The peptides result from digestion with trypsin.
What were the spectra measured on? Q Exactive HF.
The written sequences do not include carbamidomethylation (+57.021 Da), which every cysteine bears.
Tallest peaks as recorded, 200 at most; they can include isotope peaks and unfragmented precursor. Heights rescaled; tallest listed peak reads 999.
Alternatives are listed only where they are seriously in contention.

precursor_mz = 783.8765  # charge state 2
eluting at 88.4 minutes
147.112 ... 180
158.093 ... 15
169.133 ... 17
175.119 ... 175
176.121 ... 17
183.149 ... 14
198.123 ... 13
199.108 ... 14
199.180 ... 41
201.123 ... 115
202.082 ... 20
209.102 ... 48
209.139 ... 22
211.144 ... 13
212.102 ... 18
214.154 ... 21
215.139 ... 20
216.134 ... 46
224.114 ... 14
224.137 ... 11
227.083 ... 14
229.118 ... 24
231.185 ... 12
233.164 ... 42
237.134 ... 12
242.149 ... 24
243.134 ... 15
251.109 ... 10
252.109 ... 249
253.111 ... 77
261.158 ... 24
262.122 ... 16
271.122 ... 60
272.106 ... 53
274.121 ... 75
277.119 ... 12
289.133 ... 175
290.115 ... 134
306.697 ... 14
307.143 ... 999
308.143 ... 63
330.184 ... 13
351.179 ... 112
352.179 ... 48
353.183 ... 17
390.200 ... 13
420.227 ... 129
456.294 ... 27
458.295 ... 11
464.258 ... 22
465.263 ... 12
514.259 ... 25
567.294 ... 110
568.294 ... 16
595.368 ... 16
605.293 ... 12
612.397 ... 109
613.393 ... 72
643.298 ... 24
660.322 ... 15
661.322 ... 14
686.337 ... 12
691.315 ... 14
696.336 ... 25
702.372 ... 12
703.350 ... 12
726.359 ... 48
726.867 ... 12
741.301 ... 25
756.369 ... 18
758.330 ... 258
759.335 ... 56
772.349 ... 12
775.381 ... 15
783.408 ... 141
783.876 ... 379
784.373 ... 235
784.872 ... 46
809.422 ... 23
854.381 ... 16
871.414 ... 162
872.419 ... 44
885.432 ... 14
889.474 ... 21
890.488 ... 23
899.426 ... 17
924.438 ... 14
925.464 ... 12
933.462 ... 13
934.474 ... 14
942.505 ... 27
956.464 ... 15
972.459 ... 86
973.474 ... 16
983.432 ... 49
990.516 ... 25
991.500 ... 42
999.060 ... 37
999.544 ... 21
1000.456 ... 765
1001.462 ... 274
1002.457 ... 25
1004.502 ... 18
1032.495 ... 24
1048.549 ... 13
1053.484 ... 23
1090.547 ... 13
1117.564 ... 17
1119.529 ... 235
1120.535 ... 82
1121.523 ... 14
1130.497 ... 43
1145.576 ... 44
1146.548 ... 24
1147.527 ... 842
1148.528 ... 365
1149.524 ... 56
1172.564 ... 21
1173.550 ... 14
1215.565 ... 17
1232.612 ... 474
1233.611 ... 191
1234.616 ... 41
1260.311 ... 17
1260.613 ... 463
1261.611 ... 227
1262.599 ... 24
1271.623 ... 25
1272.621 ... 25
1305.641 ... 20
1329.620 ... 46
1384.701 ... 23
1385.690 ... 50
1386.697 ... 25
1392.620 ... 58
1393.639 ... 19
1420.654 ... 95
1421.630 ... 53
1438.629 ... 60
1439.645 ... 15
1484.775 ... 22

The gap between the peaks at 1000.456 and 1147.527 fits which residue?
Gap 147.071: phenylalanine (F), residue mass 147.068.

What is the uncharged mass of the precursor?
First m/z − 1.00728, then × 2: 1565.738 Da.

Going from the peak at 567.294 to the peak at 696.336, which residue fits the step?
The spacing of 129.042 matches glutamate (E), whose residue mass is 129.043.

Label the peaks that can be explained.
m/z 147.112: y1
m/z 201.123: a2
m/z 215.139: int. IE-CO
m/z 229.118: b2
m/z 233.164: int. FI-CO
m/z 243.134: int. IE
m/z 261.158: int. FI
m/z 274.121: int. IC
m/z 277.119: int. EF
m/z 289.133: y2-H2O
m/z 290.115: y2-NH3
m/z 307.143: y2
m/z 308.143: y2 isotope
m/z 390.200: int. IEF
m/z 420.227: y3
m/z 514.259: b4
m/z 567.294: y4
m/z 568.294: y4 isotope
m/z 605.293: y9++
m/z 643.298: b5
m/z 696.336: y5
m/z 726.359: y11++
m/z 726.867: y11++ isotope
m/z 741.301: b6-NH3
m/z 758.330: b6
m/z 759.335: b6 isotope
m/z 783.876: p++
m/z 784.373: p++ isotope
m/z 784.872: p++ 2nd isotope
m/z 809.422: y6
m/z 854.381: b7-NH3
m/z 871.414: b7
m/z 872.419: b7 isotope
m/z 924.438: y7
m/z 972.459: a8
m/z 983.432: b8-NH3
m/z 1000.456: b8
m/z 1001.462: b8 isotope
m/z 1002.457: b8 2nd isotope
m/z 1053.484: y8
m/z 1119.529: a9
m/z 1120.535: a9 isotope
m/z 1130.497: b9-NH3
m/z 1147.527: b9
m/z 1148.528: b9 isotope
m/z 1149.524: b9 2nd isotope
m/z 1232.612: a10
m/z 1233.611: a10 isotope
m/z 1234.616: a10 2nd isotope
m/z 1260.613: b10
m/z 1261.611: b10 isotope

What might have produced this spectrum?
DIEREDIEFICK (prob. 99%)

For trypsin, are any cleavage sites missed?
missed=1; after R4.

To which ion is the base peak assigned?
Peak at m/z 307.143, assigned y2: the last 2 residues (CK), charge 1+.

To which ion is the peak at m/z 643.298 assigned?
Assignment for m/z 643.298: b5, i.e. the first 5 residues (DIERE), charge 1+.